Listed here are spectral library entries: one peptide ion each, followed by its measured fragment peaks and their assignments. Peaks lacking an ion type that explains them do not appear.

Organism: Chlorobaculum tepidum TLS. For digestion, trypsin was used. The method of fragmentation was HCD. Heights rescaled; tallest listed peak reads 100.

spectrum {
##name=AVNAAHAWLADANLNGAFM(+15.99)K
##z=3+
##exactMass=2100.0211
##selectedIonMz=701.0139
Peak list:
x=821.403 | I=100 | label=b8
x=683.319 | I=95 | label=y6
x=569.275 | I=90 | label=y5
x=934.488 | I=85 | label=b9
x=635.326 | I=85 | label=b7
x=619.321 | I=69 | label=y6-CH4SO
x=1120.554 | I=61 | label=b11
x=441.217 | I=55 | label=y3
x=294.148 | I=48 | label=y2
x=377.219 | I=45 | label=y3-CH4SO
x=564.288 | I=43 | label=b6
x=1005.529 | I=38 | label=b10
}
Match confidence: 0.99

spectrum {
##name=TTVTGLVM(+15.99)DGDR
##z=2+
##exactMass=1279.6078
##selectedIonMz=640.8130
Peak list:
x=185.092 | I=100 | label=b2-H2O
x=915.451 | I=94 | label=y9-CH4SO
x=979.451 | I=78 | label=y9
x=814.403 | I=73 | label=y8-CH4SO
x=878.402 | I=54 | label=y8
x=203.102 | I=54 | label=b2
x=347.167 | I=53 | label=y3
x=708.297 | I=46 | label=y6
x=1014.517 | I=41 | label=y10-CH4SO
x=284.160 | I=36 | label=b3-H2O
x=609.229 | I=29 | label=y5
x=644.298 | I=24 | label=y6-CH4SO
x=757.385 | I=19 | label=y7-CH4SO
x=1078.520 | I=19 | label=y10
x=545.231 | I=18 | label=y5-CH4SO
}
Match confidence: 0.99

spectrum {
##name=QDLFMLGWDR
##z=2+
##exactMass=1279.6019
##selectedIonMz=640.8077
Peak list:
x=777.371 | I=100 | label=y6
x=646.331 | I=94 | label=y5
x=533.247 | I=88 | label=y4
x=924.440 | I=78 | label=y7
x=244.093 | I=55 | label=b2
x=226.082 | I=47 | label=b2-H2O
x=1037.523 | I=46 | label=y8
x=357.177 | I=40 | label=b3
x=632.304 | I=32 | label=precursor-H2O(2+)+i
x=487.219 | I=29 | label=b4-NH3
x=631.804 | I=22 | label=precursor-H2O(2+)
x=340.150 | I=21 | label=b3-NH3
x=339.166 | I=19 | label=b3-H2O
x=227.066 | I=16 | label=b2-NH3
x=216.098 | I=16 | label=a2
x=229.118 | I=11 | label=internal DL
x=476.225 | I=10 | label=y3
x=1152.552 | I=10 | label=y9
x=273.119 | I=9 | label=y2-NH3
x=516.221 | I=9 | label=y4-NH3
x=201.123 | I=9 | label=internal DL-CO
x=629.303 | I=7 | label=y5-NH3
x=486.235 | I=7 | label=b4-H2O
x=244.107 | I=6 | label=internal GW
}
Match confidence: 0.99

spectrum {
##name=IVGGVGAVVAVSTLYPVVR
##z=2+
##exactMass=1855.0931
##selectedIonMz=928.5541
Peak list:
x=1204.710 | I=100 | label=y11+i
x=1203.709 | I=95 | label=y11
x=1104.641 | I=87 | label=y10
x=1431.838 | I=69 | label=y14+i
x=1033.605 | I=56 | label=y9
x=934.534 | I=55 | label=y8
x=1430.834 | I=53 | label=y14
x=1302.775 | I=52 | label=y12
x=185.165 | I=37 | label=a2
x=327.203 | I=34 | label=b4
x=470.309 | I=31 | label=y4
x=228.134 | I=23 | label=internal VGA
x=554.329 | I=23 | label=b7
x=213.159 | I=21 | label=b2
x=214.118 | I=20 | label=internal VGG
x=633.369 | I=19 | label=y5
x=1643.951 | I=18 | label=y17
x=1373.808 | I=17 | label=y13
x=313.186 | I=16 | label=internal VGGV
x=453.282 | I=13 | label=y4-NH3
x=653.399 | I=11 | label=b8
x=847.502 | I=11 | label=y7
x=270.180 | I=10 | label=b3
}
Match confidence: 0.99

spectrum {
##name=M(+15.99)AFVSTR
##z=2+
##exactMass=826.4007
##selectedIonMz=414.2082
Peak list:
x=609.335 | I=100 | label=y5
x=462.267 | I=100 | label=y4
x=363.199 | I=88 | label=y3
x=191.085 | I=79 | label=a2
x=680.372 | I=42 | label=y6
x=219.079 | I=30 | label=b2
x=302.149 | I=24 | label=b3-CH4SO
x=366.148 | I=18 | label=b3
x=346.173 | I=16 | label=y3-NH3
x=259.140 | I=16 | label=y2-NH3
x=276.167 | I=12 | label=y2
x=382.208 | I=12 | label=precursor-CH4SO(2+)
x=219.149 | I=10 | label=internal FV-CO
x=189.087 | I=8 | label=internal ST
x=592.312 | I=5 | label=y5-NH3
x=219.113 | I=5 | label=internal AF
x=247.145 | I=4 | label=internal FV
}
Match confidence: 0.99